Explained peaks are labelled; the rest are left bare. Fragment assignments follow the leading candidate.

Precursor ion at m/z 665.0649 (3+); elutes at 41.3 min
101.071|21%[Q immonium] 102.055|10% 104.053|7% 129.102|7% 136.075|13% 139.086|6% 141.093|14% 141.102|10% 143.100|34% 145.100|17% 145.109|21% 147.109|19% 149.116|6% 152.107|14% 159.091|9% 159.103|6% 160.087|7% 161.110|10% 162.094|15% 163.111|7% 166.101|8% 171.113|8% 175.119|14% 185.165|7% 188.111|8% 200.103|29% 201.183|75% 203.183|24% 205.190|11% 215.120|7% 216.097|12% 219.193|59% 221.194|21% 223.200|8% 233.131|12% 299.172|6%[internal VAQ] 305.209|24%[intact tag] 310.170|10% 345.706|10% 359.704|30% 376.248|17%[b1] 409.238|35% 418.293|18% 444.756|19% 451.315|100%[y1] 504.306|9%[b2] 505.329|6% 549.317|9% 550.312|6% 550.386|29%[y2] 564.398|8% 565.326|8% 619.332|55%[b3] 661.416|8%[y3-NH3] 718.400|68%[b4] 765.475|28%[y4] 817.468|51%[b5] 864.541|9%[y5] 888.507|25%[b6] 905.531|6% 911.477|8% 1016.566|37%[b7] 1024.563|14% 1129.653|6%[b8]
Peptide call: (itraq8)-AQDVVAQLVSQVK(itraq8) (prob. 99%)
Formula: C74[13C]14H153N23[15N]2O26
Theoretical neutral mass: 1992.1829 Da
Precursor error: -5.0 ppm
Share of listed intensity explained: 41%
Bonds covered: 11 of 12
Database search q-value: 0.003
From protein: NAD(P) transhydrogenase subunit beta (pntB, B0JL21)
Position in protein: 454-466
Protein's organism: Microcystis aeruginosa
Precursor neutral mass: 1992.173 Da

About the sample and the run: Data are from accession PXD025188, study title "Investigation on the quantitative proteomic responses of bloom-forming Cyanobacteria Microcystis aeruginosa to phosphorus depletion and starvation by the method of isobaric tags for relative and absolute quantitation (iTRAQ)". The sample is from Microcystis aeruginosa. Sample conditions: strain: FACHB-905; material: cells; medium: BG-11 with varied phosphorus; time: 7 days; mixed conditions: phosphorus 5.4 mg/L (2 replicates), 0.054 mg/L (3 replicates), 0 mg/L (3 replicates); fraction: SCX fraction 5. The protease here was trypsin. Tandem mass spectra were obtained on Q Exactive HF by means of HCD fragmentation.